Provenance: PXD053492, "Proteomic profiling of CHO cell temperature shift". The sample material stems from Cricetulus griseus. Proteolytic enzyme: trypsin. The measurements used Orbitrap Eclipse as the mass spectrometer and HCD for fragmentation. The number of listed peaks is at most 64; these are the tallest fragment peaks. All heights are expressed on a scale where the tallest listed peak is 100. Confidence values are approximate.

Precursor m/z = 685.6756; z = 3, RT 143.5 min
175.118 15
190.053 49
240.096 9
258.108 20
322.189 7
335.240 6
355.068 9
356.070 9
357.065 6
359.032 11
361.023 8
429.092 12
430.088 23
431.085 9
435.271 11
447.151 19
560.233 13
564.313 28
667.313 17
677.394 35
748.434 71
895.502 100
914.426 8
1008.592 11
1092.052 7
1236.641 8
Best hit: [+42.0106]-M[+15.9949]EQLSTANNLFALELFR (99%)
Molecular formula: C91H143N23O29S; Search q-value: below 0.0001; Source protein: Leukocyte elastase inhibitor (Serpinb1, G3GWX6); Observed mass: 2054.005 Da
Assignments: 175.118 y1, 322.189 y2, 435.271 y3, 564.313 y4, 677.394 y5, 748.434 y6, 895.502 y7, 1008.592 y8, 190.053 b1, 447.151 b3, 560.233 b4, 240.096 int. EQ-H2O, 258.108 int. EQ